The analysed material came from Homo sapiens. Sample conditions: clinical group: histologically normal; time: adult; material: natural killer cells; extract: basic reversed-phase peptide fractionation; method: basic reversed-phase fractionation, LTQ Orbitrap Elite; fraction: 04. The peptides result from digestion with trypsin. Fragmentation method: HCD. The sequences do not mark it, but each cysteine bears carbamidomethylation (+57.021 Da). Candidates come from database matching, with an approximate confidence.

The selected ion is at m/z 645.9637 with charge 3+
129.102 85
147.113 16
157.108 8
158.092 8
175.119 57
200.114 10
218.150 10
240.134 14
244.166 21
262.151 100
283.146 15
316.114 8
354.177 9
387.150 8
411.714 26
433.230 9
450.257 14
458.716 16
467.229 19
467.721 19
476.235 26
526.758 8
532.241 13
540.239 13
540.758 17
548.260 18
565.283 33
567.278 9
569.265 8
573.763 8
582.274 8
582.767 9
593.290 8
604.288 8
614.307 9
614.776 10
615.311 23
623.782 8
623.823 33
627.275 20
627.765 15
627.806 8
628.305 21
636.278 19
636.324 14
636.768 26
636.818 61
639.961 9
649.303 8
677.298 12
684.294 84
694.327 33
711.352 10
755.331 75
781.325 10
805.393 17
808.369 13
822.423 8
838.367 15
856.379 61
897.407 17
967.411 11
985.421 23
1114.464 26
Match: [Carbamyl]-RLHDEKEETAGSYDSR
Match probability: 0.99
Modifications: carbamylation on the N-terminus; Chemical formula: C78H122N26O32; Monoisotopic mass: 1934.8718 Da; Precursor mass error: -1.3 ppm; Matched intensity: 60%; Bonds covered: 13 of 15; Precursor neutral mass: 1934.869 Da; Residues whose order the peaks leave open: L2-H3, Y13-D14
Fragment ions: 157.108 -> y1-H2O | 158.092 -> y1-NH3 | 175.119 -> y1 | 200.114 -> b1 | 262.151 -> y2 | 283.146 -> b4(2+) | 411.714 -> b6(2+) | 433.230 -> b3-NH3 | 450.257 -> b3 | 467.229 -> b7-H2O(2+) | 467.721 -> b7-NH3(2+) | 476.235 -> b7(2+) | 532.241 -> b8-NH3(2+) | 540.239 -> y4 | 540.758 -> b8(2+) | 548.260 -> b4-NH3 | 565.283 -> b4 | 582.274 -> b9-H2O(2+) | 582.767 -> b9-NH3(2+) | 627.275 -> y5 | 639.961 -> precursor-H2O(3+) | 677.298 -> b5-NH3 | 684.294 -> y6 | 694.327 -> b5 | 755.331 -> y7 | 805.393 -> b6-NH3 | 822.423 -> b6 | 838.367 -> y8-H2O | 856.379 -> y8 | 967.411 -> y9-H2O | 985.421 -> y9 | 1114.464 -> y10